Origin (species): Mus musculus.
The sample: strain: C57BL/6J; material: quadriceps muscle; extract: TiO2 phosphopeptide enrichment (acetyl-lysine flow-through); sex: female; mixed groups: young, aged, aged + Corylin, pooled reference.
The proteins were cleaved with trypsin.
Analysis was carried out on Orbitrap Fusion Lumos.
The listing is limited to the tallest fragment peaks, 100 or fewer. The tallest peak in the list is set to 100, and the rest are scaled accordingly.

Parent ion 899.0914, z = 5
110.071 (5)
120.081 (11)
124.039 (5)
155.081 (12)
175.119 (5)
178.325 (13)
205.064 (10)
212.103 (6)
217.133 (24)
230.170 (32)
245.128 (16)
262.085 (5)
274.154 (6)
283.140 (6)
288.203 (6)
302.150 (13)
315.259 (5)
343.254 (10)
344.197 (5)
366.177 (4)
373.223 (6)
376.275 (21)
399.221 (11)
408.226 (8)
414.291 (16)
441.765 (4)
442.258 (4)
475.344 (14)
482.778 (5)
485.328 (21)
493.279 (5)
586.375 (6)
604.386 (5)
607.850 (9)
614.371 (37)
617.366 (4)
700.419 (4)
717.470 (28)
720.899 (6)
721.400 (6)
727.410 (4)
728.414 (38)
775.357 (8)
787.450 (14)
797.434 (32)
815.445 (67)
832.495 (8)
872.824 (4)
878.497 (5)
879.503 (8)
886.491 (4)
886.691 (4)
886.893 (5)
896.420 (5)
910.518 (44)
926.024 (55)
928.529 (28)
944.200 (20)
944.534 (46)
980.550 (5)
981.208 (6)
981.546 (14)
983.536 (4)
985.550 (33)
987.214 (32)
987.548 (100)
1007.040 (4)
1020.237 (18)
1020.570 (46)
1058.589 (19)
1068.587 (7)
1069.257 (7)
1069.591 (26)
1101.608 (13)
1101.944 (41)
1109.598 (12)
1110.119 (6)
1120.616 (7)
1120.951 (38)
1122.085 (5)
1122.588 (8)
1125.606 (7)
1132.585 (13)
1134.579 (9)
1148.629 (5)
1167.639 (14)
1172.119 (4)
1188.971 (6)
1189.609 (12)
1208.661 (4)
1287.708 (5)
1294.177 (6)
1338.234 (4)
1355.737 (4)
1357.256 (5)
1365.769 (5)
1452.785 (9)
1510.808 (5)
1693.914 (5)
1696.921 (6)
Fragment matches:
- y1 +K[TMT6plex], 376.28
- y2 +V, 475.34
- y3 +E, 604.39
- y4 +L, 717.47
- y5 +D, 832.50
- y7 +PE, 1058.59
- y8²⁺ +R, 607.85
- y10²⁺ +PE, 720.90
- y14²⁺, 926.02
- y15²⁺ +D, 983.54
- y22³⁺, 910.52
- y23³⁺ +T, 944.20
- y24³⁺ +E, 987.21
- y25³⁺ +V, 1020.24
- y26³⁺ +F, 1069.26
- y27³⁺ +P, 1101.61
- y28³⁺ +G, 1120.62
- b1 +[TMT6plex]-I, 343.25
- b2 +A, 414.29
- b3 +A, 485.33
- b4 +E, 614.37
- b5 +N, 728.41
- b6 +S, 815.45
- b7 +I, 928.53
- b8 +G, 985.55
- b9 +M[Oxidation], 1132.59
- b10 +G, 1189.61
- y3-H2O, 586.38
- b6-H2O, 797.43
- b9-CH4SO, 1068.59
- b10-CH4SO, 1125.61
- a1, 315.26
- a5, 700.42
- a6, 787.45
- int. GP, 155.08
- int. GM[Oxidation], 205.06
- int. PN, 212.10
- int. PF-CO, 217.13
- int. PF, 245.13
- int. GM[Oxidation]G, 262.09
- int. PNA, 283.14
- int. GPF, 302.15
- int. PFV, 344.20
- F immonium, 120.08
- intact tag, 230.17
- y10²⁺ 13C, 721.40
- y23³⁺ 13C, 944.53
- y24³⁺ 13C, 987.55
- y25³⁺ 13C, 1020.57
- y26³⁺ 13C, 1069.59
- y27³⁺ 13C, 1101.94
Call: [TMT6plex]-IAAENSIGM[Oxidation]GPFVETPNALVIRDPITVPERPEDLEVK[TMT6plex] (confidence 0.99)
Mods: a TMT 6/10/11-plex tag on the N-terminus, oxidation on M9 and a TMT 6/10/11-plex tag on K37
Chemical formula: C194[13C]8H330N48[15N]2O62S
Intensity explained: 76%
Bond coverage: 25 of 36
Precursor neutral mass: 4490.421 Da
Residues whose order the peaks leave open: P16-R22, P24-V27, P28-E29, P31-E32